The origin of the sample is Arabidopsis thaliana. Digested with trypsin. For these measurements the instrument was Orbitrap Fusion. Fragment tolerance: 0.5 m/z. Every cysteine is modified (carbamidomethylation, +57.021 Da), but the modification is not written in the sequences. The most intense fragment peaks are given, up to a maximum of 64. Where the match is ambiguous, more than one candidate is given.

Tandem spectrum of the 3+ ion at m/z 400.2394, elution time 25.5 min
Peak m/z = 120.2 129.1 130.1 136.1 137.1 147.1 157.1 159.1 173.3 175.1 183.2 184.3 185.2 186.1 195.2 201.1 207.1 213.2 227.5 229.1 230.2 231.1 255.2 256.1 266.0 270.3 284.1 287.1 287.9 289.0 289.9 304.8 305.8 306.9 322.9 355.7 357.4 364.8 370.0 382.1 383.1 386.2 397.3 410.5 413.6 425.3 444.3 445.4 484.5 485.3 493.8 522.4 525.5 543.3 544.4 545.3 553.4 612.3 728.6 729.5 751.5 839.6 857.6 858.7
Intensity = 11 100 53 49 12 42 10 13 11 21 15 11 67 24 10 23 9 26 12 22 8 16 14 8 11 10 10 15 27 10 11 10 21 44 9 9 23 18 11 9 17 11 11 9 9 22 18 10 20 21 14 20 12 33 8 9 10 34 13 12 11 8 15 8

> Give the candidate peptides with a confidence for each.
  LVEEGKVSPIK, 99%

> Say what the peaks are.
129.1 (y1-H2O), 147.1 (y1), 185.2 (a2), 195.2 (b2-H2O), 213.2 (b2), 364.8 (y7++), 444.3 (y4), 493.8 (y9++), 543.3 (y5 or y10++), 857.6 (y8), 858.7 (y8 13C)

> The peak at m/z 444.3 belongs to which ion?
The peak at m/z 444.3 comes from y4, that is, the last 4 residues (SPIK), charge 1+.